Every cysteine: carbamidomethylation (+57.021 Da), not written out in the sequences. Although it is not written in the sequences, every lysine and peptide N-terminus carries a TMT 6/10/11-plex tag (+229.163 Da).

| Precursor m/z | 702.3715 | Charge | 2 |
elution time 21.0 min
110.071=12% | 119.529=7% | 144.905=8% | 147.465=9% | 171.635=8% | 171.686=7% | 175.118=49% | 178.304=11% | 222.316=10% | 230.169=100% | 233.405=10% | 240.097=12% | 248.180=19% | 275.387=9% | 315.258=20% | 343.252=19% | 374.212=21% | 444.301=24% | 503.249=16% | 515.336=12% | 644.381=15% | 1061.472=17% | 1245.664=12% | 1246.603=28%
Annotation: 175.118 is y1, 374.212 is y3, 503.249 is y4, 1061.472 is y9, 343.252 is b1, 444.301 is b2, 515.336 is b3, 644.381 is b4, 315.258 is a1, 230.169 is tag ion
What it could be:
1) ITAEQEEAQR (confidence 0.99)
PTMs: only the fixed ones
Elemental formula: C55[13C]4H99N16[15N]O22
Monoisotopic mass: 1402.7255 Da
Matched intensity: 65%
Backbone bonds with an ion: 7 of 9
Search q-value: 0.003
Observed mass: 1402.728 Da

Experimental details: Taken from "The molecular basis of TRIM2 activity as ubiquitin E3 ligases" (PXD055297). The study covers Homo sapiens and Mus musculus. The study identifies ubiquitination substrates of the E3 ligase TRIM2 with ubiquitin-specific proximity labelling and TMT proteomics in transfected HEK293-T cells, maps TMEM106B ubiquitination sites and interactors, and profiles the full proteome of wild type versus TRIM2/TRIM3 double knockout mouse stem cell-derived neurons. Experimental condition: method: TMT isobaric labelling, high pH reversed-phase fractionation, nanoLC-MS/MS DDA; fraction: fraction 3. The enzyme used for digestion was trypsin. Precursors were fragmented using HCD.